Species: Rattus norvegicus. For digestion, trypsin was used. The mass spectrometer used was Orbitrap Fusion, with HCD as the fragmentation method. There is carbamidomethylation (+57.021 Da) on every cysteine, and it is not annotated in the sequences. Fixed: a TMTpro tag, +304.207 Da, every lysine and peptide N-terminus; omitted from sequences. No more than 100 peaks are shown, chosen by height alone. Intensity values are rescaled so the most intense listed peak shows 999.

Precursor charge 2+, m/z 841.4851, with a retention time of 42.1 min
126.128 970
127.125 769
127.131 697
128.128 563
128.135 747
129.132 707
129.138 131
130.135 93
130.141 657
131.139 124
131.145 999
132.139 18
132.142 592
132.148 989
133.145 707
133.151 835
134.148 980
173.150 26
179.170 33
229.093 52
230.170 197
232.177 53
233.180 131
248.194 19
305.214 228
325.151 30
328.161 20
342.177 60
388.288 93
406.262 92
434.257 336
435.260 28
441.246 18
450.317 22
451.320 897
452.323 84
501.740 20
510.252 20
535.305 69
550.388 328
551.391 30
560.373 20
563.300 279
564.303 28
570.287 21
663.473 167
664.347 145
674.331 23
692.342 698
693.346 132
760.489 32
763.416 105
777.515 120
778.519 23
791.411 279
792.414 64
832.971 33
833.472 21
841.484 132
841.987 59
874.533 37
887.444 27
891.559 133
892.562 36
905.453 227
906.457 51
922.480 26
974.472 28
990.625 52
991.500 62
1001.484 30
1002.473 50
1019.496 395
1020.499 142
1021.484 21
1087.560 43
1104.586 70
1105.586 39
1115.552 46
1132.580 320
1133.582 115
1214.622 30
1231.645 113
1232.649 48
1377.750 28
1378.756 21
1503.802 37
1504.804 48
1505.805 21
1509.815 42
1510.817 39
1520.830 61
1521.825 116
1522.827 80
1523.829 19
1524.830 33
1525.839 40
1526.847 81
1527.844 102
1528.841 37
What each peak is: 451.320 y1 +K; 550.388 y2 +V; 663.473 y3 +L; 777.515 y4 +N; 891.559 y5 +N; 990.625 y6 +V; 434.257 b1 +E; 563.300 b2 +E; 692.342 b3 +E; 791.411 b4 +V; 905.453 b5 +N; 1019.496 b6 +N; 1132.580 b7 +L; 1231.645 b8 +V; 760.489 y4-NH3; 874.533 y5-NH3; 674.331 b3-H2O; 887.444 b5-H2O; 1001.484 b6-H2O; 1002.473 b6-NH3; 1115.552 b7-NH3; 1214.622 b8-NH3; 406.262 a1; 535.305 a2; 664.347 a3; 763.416 a4; 991.500 a6; 1104.586 a7; 832.971 precursor-NH3++; 841.484 precursor++; 229.093 int. NN; 328.161 int. VNN; 342.177 int. NNL; 441.246 int. VNNL; 305.214 cleaved tag; 126.128 reporter; 127.125 reporter; 127.131 reporter; 128.128 reporter; 128.135 reporter; 129.132 reporter; 129.138 reporter; 130.135 reporter; 130.141 reporter; 131.139 reporter; 131.145 reporter; 132.139 reporter; 132.142 reporter; 132.148 reporter; 133.145 reporter; 133.151 reporter; 134.148 reporter; 435.260 b1 M+1; 452.323 y1 M+1; 551.391 y2 M+1; 564.303 b2 M+1; 693.346 b3 M+1; 778.519 y4 M+1; 792.414 b4 M+1; 833.472 precursor-NH3++ M+1; 841.987 precursor++ M+1; 892.562 y5 M+1; 906.457 b5 M+1; 1020.499 b6 M+1; 1105.586 a7 M+1; 1133.582 b7 M+1; 1232.649 b8 M+1
Call: EEEVNNLVK, probability 0.99
Calculated mass: 1680.9543 Da; Share of listed intensity explained: 91%; Cleavages seen: 8 of 8; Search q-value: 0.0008; Order not fixed by the main ion series: none